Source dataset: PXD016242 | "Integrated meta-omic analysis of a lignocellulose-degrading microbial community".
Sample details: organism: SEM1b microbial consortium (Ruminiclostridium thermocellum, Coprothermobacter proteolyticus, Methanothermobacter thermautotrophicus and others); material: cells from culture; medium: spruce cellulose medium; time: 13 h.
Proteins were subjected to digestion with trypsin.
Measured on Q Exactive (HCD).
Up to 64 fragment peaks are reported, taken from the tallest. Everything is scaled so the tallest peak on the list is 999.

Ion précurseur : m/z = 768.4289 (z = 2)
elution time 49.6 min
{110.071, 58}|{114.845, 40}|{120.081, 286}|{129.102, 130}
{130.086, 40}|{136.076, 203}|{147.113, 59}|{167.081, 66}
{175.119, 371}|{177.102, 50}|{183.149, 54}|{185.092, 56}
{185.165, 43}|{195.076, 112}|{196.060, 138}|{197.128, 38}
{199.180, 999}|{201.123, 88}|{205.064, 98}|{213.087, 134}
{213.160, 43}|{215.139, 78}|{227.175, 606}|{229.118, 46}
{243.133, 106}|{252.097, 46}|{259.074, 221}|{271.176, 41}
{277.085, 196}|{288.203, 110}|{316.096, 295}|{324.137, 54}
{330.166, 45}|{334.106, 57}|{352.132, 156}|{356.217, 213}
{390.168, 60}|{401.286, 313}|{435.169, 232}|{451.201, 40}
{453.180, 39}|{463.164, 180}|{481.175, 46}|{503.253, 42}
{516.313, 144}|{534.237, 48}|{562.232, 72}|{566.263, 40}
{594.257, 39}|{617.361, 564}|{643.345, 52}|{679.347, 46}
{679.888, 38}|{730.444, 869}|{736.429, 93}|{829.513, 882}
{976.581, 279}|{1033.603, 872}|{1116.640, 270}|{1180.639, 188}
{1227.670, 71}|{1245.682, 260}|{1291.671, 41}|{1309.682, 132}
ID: LLEM[+15.9949]GFVITDIIR
Confidence in the match: 0.99
PTMs: oxidation on M4; Formula: C70H118N16O20S; Error: +0.2 ppm; Explained intensity: 82%; Cleavages seen: 11 of 12; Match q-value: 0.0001; Protein: N(4)-bis(aminopropyl)spermidine synthase (bpsA, B5Y8E1); Position in protein: 258-270; Organism: Coprothermobacter proteolyticus; Observed mass: 1534.843 Da; Stretches of unproven order: none
Fragment matches: 199.18 (a2), 829.51 (y7), 1033.60 (y9), 730.44 (y6), 227.18 (b2), 617.36 (y5), 175.12 (y1), 401.29 (y3), 316.10 (EM[+15.9949]G-H2O internal), 120.08 (F immonium), 976.58 (y8), 1116.64 (y10-CH4SO), 1245.68 (y11-CH4SO), 259.07 (EM[+15.9949]-H2O internal), 356.22 (b3), 277.09 (EM[+15.9949] internal), 1180.64 (y10), 352.13 (M[+15.9949]GF internal), 516.31 (y4), 1309.68 (y11), 288.20 (y2), 243.13 (LE internal), 205.06 (M[+15.9949]G internal), 736.43 (parent-CH4SO²⁺), 201.12 (DI-CO internal), 215.14 (IT internal), 390.17 (LEM[+15.9949] internal), 334.11 (EM[+15.9949]G internal), 643.35 (b6-CH4SO), 229.12 (DI internal), 481.18 (EM[+15.9949]GF internal), 330.17 (ITD internal), 185.17 (VI-CO internal), 213.16 (VI internal), 503.25 (b4), 1291.67 (y11-H2O), 271.18 (y2-NH3), 451.20 (M[+15.9949]GFV internal), 197.13 (IT-H2O internal)